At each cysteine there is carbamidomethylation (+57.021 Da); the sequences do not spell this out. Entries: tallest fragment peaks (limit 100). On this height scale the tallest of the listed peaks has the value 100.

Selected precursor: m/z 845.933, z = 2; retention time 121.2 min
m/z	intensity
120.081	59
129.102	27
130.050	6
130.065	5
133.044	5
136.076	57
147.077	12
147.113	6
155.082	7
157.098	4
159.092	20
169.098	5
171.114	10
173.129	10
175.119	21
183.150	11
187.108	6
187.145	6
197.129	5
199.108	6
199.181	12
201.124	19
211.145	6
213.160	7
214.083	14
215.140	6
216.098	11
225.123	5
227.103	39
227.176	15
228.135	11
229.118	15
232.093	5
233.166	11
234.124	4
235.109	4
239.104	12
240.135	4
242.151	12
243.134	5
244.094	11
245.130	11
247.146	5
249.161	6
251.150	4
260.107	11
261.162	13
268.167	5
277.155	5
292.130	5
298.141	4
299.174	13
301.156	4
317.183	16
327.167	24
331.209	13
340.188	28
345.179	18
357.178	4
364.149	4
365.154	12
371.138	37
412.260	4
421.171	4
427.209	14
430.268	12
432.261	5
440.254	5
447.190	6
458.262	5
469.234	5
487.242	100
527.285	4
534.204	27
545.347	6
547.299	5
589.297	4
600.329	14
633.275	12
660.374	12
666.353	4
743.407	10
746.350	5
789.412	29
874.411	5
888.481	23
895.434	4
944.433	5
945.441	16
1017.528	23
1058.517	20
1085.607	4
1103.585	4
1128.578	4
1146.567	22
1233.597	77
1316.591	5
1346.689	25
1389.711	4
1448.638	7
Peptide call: GSSLLSEEVEDLTGVR
Posterior probability: 99%
Molecular formula: C70H119N19O29; Bond coverage: 12 of 15; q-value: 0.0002; Species: Nematostella vectensis
Fragment matches:
- y1, 175.119
- b3-18, 214.083
- b3, 232.093
- a4, 317.183
- b4-18, 327.167
- y3, 331.209
- b4, 345.179
- a5, 430.268
- y4, 432.261
- b5-18, 440.254
- b5, 458.262
- b6-18, 527.285
- y5, 545.347
- y6, 660.374
- y7, 789.412
- y8, 888.481
- y9, 1017.528
- y10, 1146.567
- y11, 1233.597
- y12, 1346.689

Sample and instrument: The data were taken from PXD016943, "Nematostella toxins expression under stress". Material from Nematostella vectensis was analysed. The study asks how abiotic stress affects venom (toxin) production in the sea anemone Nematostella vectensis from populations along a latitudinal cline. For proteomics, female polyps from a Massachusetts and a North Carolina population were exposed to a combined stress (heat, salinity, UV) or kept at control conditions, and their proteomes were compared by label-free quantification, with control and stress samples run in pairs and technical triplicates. Sample details: material: whole polyps (3 females pooled); strain: North Carolina population; treatment: control (20 °C, normal conditions). The protein sample was treated with trypsin for digestion. Mass spectrometer Q Exactive, fragmentation HCD.